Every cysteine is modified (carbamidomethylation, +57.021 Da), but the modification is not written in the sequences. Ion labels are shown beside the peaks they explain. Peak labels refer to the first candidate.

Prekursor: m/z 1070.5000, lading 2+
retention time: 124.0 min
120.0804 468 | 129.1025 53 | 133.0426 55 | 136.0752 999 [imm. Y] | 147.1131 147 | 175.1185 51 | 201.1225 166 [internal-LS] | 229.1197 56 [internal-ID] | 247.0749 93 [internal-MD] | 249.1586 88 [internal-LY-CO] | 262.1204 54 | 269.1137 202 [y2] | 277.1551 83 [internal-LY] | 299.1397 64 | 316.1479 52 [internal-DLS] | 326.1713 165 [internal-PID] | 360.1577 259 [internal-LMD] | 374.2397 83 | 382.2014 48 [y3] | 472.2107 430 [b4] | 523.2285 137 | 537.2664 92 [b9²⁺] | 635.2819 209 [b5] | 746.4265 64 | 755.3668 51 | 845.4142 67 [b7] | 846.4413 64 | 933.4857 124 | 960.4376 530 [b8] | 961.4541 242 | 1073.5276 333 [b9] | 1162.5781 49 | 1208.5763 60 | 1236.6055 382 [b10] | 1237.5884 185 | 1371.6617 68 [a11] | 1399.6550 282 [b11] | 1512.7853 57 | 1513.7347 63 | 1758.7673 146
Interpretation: RAEDYPIDLYYLMDLSY
Certainty: firm
Close rivals: n/a
Formula: C99H142N20O31S
Calculated mass: 2138.9871 Da
Intensity explained: 67%
Cleavages seen: 9 of 16
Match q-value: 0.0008
Precursor neutral mass: 2138.985 Da
Cleavage: one end was not made by the enzyme
Residues the ladder does not order: R1-D4, P6-I7, L12-D14, S16-Y17

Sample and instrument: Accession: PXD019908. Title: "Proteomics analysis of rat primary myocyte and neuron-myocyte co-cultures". The sample comes from Rattus norvegicus. Recorded for this sample: material: neonatal cardiomyocyte and sympathetic neuron co-culture cells; treatment: co-culture with sympathetic stellate neurons. The protease used was trypsin. Instrument | Q Exactive.